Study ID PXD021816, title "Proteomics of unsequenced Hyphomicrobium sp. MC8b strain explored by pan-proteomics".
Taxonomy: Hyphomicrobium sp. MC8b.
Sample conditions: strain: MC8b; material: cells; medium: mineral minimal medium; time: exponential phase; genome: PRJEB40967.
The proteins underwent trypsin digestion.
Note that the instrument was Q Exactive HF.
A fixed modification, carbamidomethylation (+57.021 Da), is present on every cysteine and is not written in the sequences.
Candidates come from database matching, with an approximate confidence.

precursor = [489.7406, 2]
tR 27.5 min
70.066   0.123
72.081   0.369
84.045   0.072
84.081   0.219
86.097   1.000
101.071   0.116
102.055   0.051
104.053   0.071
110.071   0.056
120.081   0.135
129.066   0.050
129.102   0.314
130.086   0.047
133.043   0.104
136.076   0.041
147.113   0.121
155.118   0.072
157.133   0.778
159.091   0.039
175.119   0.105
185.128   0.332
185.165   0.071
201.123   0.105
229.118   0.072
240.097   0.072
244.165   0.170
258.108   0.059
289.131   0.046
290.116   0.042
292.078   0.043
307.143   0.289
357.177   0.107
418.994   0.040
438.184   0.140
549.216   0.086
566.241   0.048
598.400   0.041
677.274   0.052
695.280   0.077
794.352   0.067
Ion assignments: {"y1": 147.11, "y2": 307.14, "y3": 438.18, "y4": 566.24, "y5": 695.28, "y6": 794.35, "b2": 185.13, "y1-H2O": 129.10, "y1-NH3": 130.09, "y2-H2O": 289.13, "y2-NH3": 290.12, "y4-NH3": 549.22, "y5-H2O": 677.27, "a2": 157.13, "internal VE-CO": 201.12, "internal VE": 229.12, "internal EQ-H2O": 240.10, "internal EQ": 258.11, "internal MC": 292.08, "internal VEQ": 357.18, "Imm-V": 72.08, "Imm-E-H2O": 84.05, "Imm-K-NH3": 84.08, "Imm-L/I": 86.10, "Imm-Q": 101.07, "Imm-E": 102.06, "Imm-M": 104.05, "Imm-C(cam)": 133.04}
First choice: AIVEQMCK
Reliability: 0.99
Modifications: only the fixed ones | Elemental formula: C40H71N11O13S2 | Calculated monoisotopic mass: 977.4674 Da | Share of listed intensity explained: 84% | Cleavages seen: 6 of 7 | Protein match: Phosphoribosylformylglycinamidine synthase subunit PurS (purS, A0A1I7N3R0) | Protein positions: 60-67 | Measured neutral mass: 977.467 Da